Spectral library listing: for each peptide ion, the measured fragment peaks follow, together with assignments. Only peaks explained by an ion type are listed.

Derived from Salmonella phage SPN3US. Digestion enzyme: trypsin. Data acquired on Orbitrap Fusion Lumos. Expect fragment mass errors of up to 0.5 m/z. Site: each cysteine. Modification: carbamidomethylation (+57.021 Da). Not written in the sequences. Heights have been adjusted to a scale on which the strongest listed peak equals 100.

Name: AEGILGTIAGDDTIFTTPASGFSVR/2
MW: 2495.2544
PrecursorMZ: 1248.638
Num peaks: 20
175.06 24 y1
201.13 18 b2
258.09 56 b3
343.13 48 a4 or y3-H2O
361.29 13 y3
371.16 39 b4
456.20 21 a5
484.24 19 b5
565.30 14 y5
624.30 30 b7-H2O
642.35 13 b7
652.25 16 y6
737.37 14 b8-H2O
820.32 100 y8
821.33 53 y8 iso1
921.40 25 y9
922.37 16 y9 iso1
1022.44 27 y10
1023.44 22 y10 iso1
1169.44 39 y11
Assignment confidence: high

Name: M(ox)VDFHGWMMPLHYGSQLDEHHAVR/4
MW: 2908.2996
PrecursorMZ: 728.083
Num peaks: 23
104.18 13 M immonium
110.10 100 H immonium
120.16 23 F immonium
136.06 34 Y immonium
175.13 29 y1
219.13 26 a2
241.85 37 y4²⁺
310.31 24 y5²⁺
345.27 29 y3
362.13 17 b3
482.22 47 y4
483.27 13 y4 iso1
517.19 34 y13³⁺
619.30 23 y5
624.94 31 b10²⁺ or y11²⁺
706.45 50 y12²⁺
748.30 17 y6
775.04 42 y13²⁺
801.28 17 y20³⁺
863.32 21 y7
880.07 33 y15²⁺
1015.38 26 b17-NH3²⁺ or b17-H2O²⁺
1020.34 13 b8
Assignment confidence: fairly high

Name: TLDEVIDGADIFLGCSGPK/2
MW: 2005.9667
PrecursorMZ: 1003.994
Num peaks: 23
187.14 75 a2
215.21 34 b2
244.08 21 y2
301.14 28 y3
312.18 23 b3-H2O
330.15 71 b3
388.21 57 y4
431.09 18 a4
441.18 27 b4-H2O
459.17 82 b4
530.29 31 a5
540.27 34 b5-H2O
548.25 24 y5
558.26 47 b5
605.28 100 y6
718.32 43 y7
865.46 69 y8
978.54 33 y9
1093.46 40 y10
1164.62 18 y11
1221.58 49 y12
1336.57 44 y13
1449.74 17 y14
Assignment confidence: high